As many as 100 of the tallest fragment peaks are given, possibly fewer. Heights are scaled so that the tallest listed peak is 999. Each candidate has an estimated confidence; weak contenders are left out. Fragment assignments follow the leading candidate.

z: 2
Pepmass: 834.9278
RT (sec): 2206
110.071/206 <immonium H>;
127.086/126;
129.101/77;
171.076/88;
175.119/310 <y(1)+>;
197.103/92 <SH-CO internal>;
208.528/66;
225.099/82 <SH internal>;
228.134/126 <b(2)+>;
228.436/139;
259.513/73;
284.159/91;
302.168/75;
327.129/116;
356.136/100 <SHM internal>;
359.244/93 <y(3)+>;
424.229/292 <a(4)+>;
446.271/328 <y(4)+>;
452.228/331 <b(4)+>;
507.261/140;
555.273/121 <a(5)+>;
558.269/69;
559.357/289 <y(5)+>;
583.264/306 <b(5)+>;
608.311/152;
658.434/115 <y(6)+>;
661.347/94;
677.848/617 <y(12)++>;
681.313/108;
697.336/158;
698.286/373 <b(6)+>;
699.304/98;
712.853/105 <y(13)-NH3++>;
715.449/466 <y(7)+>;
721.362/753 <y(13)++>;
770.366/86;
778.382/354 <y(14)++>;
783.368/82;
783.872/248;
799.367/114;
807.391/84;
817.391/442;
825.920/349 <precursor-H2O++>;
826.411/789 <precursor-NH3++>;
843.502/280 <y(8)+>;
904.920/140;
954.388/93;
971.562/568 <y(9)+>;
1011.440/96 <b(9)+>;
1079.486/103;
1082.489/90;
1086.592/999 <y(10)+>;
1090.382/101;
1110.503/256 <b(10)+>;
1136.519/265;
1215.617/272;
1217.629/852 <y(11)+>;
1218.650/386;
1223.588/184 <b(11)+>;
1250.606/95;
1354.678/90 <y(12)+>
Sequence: LNSHMDQQGVISAIR
Probability: 0.99
Lower-ranked matches: n/a
Mods: none
Formula: C69H117N23O23S
Precursor error: -0.2 ppm
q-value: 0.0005
Measured neutral mass: 1667.841 Da
Cleavage: one end was not made by the enzyme
Order not fixed by the main ion series: A13-I14

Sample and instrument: In terms of species, the sample is from Rattus norvegicus. Conditions of this sample: material: decellularized polycaprolactone fiber reinforced biotube. The proteins underwent trypsin digestion. MS instrument: Orbitrap Fusion | fragmentation: HCD.